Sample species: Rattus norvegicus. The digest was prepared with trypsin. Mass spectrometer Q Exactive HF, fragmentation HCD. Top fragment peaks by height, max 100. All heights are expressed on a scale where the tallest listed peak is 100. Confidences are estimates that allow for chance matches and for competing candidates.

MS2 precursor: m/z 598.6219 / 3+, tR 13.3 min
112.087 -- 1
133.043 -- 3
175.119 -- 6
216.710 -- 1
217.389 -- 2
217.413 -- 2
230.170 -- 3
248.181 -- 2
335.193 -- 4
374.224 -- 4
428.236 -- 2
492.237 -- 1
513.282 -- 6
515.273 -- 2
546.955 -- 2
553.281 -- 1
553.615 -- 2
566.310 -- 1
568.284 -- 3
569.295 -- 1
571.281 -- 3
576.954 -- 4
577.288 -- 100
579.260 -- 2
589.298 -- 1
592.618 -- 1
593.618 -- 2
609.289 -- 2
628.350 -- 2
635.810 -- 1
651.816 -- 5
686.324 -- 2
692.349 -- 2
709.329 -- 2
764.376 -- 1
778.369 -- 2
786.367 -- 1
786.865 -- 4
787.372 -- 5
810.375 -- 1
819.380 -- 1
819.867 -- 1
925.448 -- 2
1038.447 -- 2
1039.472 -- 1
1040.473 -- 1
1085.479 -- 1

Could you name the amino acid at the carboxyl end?
R, arginine.

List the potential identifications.
* (tmt)-M(ox)DSIC(cam)GSERPGPSR | firm, 99%

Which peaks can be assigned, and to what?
[(175.12, "y1"), (513.28, "y5"), (335.19, "y6^2"), (651.82, "y12^2"), (709.33, "y13^2"), (492.24, "b2"), (579.26, "b3"), (692.35, "b4"), (810.38, "b13^2"), (925.45, "y9-NH3"), (1085.48, "y10-NH3"), (428.24, "b2-CH4SO"), (628.35, "b4-CH4SO"), (577.29, "parent-CH4SO^3"), (592.62, "parent-H2O^3"), (112.09, "imm(R-NH3)"), (133.04, "imm(C(cam))"), (230.17, "cleaved tag")]

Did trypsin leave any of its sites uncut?
Missed cleavages: none.

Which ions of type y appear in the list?
y1, y5, y6, y12 and y13.